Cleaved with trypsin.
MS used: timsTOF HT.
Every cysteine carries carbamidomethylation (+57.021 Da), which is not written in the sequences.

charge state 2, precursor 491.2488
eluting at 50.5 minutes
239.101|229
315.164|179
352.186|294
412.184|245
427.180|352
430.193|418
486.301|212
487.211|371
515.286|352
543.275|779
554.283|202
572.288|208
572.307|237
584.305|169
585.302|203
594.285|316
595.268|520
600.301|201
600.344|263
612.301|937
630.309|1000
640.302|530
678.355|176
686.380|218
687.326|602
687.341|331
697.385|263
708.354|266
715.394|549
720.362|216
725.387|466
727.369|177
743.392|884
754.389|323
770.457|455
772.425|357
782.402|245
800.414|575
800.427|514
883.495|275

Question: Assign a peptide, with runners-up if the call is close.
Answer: GKEDLSLGY [almost certain, 99%]

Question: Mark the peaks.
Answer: {"239.101": "y2", "352.186": "y3", "315.164": "b3", "430.193": "b4", "543.275": "b5", "630.309": "b6", "743.392": "b7", "800.414": "b8", "412.184": "b4-H2O", "612.301": "b6-H2O", "725.387": "b7-H2O", "782.402": "b8-H2O", "715.394": "a7"}

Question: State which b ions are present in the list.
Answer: b3, b4, b5, b6, b7 and b8.

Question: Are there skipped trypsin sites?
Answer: 1, located after K2.

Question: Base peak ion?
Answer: mz=630.309; ion=b6; description=the first 6 residues (GKEDLS), charge 1+